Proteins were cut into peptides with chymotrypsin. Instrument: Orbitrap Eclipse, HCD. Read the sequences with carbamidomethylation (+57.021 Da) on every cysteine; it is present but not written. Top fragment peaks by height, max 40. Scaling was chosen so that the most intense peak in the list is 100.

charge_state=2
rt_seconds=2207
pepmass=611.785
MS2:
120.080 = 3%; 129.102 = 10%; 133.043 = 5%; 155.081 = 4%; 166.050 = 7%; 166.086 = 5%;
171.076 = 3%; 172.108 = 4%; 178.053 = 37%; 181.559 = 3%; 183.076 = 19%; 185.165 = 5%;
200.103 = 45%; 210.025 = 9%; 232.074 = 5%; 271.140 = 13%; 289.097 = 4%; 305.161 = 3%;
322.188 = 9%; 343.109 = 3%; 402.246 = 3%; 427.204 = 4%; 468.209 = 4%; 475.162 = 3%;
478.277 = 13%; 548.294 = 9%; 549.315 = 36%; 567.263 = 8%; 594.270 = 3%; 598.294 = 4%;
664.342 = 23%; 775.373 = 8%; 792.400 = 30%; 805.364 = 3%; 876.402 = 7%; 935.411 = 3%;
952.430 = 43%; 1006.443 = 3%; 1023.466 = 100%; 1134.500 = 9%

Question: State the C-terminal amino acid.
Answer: F, that is, phenylalanine.

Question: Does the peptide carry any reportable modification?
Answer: No reportable modification.

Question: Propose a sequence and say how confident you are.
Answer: AQACQDAGVRF (confidence 99%)

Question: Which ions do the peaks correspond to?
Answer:
120.080: immonium F
133.043: immonium C(cam)
166.086: y1
172.108: a2
183.076: b2-NH3
200.103: b2
232.074: int(AC)
271.140: b3
289.097: int(CQ)
305.161: y2-NH3
322.188: y2
468.209: y8-NH3++
475.162: int(ACQD)
478.277: y4
549.315: y5
567.263: y10-H2O++
664.342: y6
775.373: y7-NH3
792.400: y7
935.411: y8-NH3
952.430: y8
1006.443: y9-NH3
1023.466: y9
1134.500: y10-NH3